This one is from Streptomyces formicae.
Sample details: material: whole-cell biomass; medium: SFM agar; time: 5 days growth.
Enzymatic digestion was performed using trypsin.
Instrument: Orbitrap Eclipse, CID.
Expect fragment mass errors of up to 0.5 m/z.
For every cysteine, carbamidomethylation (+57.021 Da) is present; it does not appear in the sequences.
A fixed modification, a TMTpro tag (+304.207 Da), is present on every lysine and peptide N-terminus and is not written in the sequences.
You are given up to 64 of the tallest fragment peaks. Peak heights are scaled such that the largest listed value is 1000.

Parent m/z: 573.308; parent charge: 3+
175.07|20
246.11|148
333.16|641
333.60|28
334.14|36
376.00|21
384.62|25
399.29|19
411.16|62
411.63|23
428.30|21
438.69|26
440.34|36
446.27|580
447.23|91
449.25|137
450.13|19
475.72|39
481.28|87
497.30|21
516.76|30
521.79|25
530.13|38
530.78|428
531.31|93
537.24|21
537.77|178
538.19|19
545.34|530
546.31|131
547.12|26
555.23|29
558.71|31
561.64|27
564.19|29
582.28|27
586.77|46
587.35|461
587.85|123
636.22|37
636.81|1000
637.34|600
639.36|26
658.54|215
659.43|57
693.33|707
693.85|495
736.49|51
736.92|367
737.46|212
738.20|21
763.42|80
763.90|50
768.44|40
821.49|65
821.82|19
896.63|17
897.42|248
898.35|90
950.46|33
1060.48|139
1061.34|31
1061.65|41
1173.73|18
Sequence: YNGEEYLVLSAR
Estimated confidence: secure, 99%
Mods: only the fixed ones; Formula: C71[13C]7H121N17[15N]2O24; Calculated mass: 1716.9007 Da; Explained intensity: 72%; Cleavages seen: 10 of 11; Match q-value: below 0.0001; Observed mass: 1716.902 Da; Order taken from the database: Y1-N2
Marked peaks: y1 at 175.07 | y2 at 246.11 | y3 at 333.16 | y7++ at 411.16 | y4-H2O at 428.30 | a1 at 440.34 | y4 at 446.27 | y4 13C at 447.23 | b5++ at 449.25 | y8++ at 475.72 | b6-H2O++ at 521.79 | b6++ at 530.78 | y5 at 545.34 | y5 13C at 546.31 | b2 at 582.28 | b7++ at 587.35 | b8++ at 636.81 | b3 at 639.36 | y6 at 658.54 | y6 13C at 659.43 | b9++ at 693.33 | b10++ at 736.92 | b11-H2O++ at 763.42 | b4 at 768.44 | y7 at 821.49 | b5 at 897.42 | b5 13C at 898.35 | y8 at 950.46 | b6 at 1060.48 | b6 13C at 1061.34